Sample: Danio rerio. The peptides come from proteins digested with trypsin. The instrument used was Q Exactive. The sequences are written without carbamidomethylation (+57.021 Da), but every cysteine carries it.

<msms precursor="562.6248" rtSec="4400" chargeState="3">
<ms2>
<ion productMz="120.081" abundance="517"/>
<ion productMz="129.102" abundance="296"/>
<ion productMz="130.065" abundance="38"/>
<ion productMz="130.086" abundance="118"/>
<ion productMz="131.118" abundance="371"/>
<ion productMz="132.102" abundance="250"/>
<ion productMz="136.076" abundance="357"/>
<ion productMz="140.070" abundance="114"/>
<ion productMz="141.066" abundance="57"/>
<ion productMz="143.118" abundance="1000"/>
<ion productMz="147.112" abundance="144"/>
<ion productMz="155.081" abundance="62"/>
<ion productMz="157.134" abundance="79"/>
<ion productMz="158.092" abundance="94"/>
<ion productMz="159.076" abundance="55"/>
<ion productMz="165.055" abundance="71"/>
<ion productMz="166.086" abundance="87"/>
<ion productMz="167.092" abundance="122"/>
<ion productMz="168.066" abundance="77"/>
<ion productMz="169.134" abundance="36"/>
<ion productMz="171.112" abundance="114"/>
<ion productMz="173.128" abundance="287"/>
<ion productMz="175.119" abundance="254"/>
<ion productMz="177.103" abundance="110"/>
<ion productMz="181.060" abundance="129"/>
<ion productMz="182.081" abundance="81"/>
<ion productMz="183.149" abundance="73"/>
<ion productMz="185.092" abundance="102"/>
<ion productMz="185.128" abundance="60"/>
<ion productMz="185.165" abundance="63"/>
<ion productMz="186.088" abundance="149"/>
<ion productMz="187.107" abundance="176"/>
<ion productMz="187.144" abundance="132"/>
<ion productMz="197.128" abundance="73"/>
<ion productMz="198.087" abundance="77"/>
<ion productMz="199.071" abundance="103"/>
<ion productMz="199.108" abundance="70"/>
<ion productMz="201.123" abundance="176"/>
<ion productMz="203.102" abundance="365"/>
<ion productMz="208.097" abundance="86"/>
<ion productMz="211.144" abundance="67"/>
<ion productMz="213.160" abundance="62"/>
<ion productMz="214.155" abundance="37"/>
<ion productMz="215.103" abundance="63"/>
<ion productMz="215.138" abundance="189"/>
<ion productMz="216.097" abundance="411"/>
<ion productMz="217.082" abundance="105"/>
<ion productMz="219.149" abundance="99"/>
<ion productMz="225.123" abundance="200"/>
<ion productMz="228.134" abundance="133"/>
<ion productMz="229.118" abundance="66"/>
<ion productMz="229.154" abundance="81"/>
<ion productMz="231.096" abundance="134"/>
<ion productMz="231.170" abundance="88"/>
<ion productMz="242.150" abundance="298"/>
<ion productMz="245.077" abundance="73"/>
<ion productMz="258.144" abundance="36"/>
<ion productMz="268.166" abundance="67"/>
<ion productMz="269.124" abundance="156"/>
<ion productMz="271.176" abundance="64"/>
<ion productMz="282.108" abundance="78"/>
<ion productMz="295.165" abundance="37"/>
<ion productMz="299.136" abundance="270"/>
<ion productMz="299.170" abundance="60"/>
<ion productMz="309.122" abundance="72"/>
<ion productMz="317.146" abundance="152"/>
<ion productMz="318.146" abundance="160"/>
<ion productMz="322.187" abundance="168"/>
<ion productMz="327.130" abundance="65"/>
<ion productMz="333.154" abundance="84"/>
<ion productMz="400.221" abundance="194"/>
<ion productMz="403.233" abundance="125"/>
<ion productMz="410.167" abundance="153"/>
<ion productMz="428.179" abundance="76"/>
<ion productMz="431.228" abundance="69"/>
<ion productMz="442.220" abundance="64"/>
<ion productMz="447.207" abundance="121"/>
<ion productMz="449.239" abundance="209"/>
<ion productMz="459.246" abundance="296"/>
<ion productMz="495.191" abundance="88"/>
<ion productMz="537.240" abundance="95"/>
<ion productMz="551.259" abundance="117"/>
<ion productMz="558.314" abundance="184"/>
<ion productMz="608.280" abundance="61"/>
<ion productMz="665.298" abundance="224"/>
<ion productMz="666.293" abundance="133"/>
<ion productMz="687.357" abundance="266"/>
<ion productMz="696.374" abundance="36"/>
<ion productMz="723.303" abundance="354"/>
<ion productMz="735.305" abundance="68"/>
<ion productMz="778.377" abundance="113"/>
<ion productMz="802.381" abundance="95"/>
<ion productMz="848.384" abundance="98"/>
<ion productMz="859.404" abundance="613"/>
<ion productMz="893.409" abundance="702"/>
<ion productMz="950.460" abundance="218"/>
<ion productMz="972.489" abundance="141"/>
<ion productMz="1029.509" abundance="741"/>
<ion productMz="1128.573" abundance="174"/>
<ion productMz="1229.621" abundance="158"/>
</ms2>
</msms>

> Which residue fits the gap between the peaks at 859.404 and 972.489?
It works out to 113.085, which fits leucine or isoleucine (L/I) (residue mass 113.084).

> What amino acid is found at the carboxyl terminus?
That is arginine (R).

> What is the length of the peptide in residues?
Number of residues: 15.

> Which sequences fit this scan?
IQSQTVGLGDEVHFR, probability 99%

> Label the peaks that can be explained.
- imm F, 120.081
- y1-NH3, 158.092
- y1, 175.119
- a2, 214.155
- b2-NH3, 225.123
- int. GLG, 228.134
- b2, 242.150
- int. TVG, 258.144
- int. SQT-H2O, 299.136
- int. SQT, 317.146
- y2, 322.187
- y3-NH3, 442.220
- y3, 459.246
- y4, 558.314
- y5, 687.357
- y14-NH3++, 778.377
- y6, 802.381
- y7, 859.404
- y8, 972.489
- y9, 1029.509
- y11, 1229.621

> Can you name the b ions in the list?
b2.

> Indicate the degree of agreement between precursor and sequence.
-0.4 ppm, based on a calculated m/z of 562.6250.